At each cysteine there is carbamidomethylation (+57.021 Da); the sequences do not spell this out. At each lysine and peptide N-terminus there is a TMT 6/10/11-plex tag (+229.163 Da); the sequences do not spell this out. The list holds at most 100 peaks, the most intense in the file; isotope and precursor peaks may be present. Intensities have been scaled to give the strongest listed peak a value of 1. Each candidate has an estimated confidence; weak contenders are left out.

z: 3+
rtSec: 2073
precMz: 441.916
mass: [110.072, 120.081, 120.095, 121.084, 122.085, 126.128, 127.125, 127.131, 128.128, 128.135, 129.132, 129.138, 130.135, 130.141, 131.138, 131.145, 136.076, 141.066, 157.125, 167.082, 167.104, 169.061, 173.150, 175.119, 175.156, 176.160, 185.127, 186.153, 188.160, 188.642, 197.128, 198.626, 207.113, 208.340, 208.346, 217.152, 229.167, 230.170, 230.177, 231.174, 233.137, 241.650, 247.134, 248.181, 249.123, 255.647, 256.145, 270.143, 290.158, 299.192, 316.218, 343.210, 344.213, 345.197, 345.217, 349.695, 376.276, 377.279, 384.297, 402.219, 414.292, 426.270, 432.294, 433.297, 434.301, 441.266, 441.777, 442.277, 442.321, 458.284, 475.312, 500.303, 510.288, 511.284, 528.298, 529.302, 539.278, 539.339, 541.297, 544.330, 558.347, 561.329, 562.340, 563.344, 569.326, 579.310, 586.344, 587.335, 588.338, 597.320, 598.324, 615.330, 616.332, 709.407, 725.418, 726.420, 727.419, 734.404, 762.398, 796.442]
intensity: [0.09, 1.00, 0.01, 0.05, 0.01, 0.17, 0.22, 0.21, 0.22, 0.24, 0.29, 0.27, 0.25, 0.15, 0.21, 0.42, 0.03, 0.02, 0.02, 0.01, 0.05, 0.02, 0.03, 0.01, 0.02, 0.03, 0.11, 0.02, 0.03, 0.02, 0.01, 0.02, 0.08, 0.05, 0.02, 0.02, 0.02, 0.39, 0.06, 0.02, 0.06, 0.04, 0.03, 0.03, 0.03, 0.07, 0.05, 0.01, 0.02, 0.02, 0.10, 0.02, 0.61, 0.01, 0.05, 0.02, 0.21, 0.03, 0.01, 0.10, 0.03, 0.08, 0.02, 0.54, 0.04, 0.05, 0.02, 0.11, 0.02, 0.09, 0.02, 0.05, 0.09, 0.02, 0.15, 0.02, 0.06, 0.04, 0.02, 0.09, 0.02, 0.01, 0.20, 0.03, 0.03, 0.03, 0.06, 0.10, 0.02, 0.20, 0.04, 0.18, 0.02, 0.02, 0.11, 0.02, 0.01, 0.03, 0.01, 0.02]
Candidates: {"NPSSFEGK": "very high, 99%"}
Molecular formula: C53[13C]8H96N12[15N]2O18 | Source protein: Lathosterol oxidase (SC5D, O75845) | Location: 256-263 | Observed mass: 1322.726 Da | Residues whose order the peaks leave open: P2-S3
Ions assigned: 120.081 (F immonium); 344.213 (b1+); 433.297 (y2+); 131.145 (tag reporter); 230.170 (cleaved tag); 129.132 (tag reporter); 129.138 (tag reporter); 130.135 (tag reporter); 128.135 (tag reporter); 127.125 (tag reporter); 128.128 (tag reporter); 131.138 (tag reporter); 127.131 (tag reporter); 376.276 (y1+); 562.340 (y3+); 597.320 (b4-H2O+); 615.330 (b4+); 126.128 (tag reporter); 528.298 (b3+); 130.141 (tag reporter); 316.218 (a1+); 587.335 (a4+); 544.330 (y3-H2O+); 510.288 (b3-H2O+); 345.217 (b1+ isotope); 500.303 (a3+); 121.084 (F immonium isotope); 434.301 (y2+ isotope); 598.324 (b4-H2O+ isotope); 734.404 (a5+); 377.279 (y1+ isotope); 563.344 (y3+ isotope); 616.332 (b4+ isotope); 231.174 (cleaved tag isotope); 709.407 (y4+); 796.442 (y5+); 529.302 (b3+ isotope); 188.642 (y1++); 588.338 (a4+ isotope); 217.152 (y2++); 762.398 (b5+)

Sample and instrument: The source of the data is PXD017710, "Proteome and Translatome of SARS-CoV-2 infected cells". Sample source (organism): Homo sapiens. Experimental condition: run type: fraction series; material: cells; fraction: 4. Protein cleavage by trypsin. The measurements used Q Exactive HF as the mass spectrometer and HCD for fragmentation.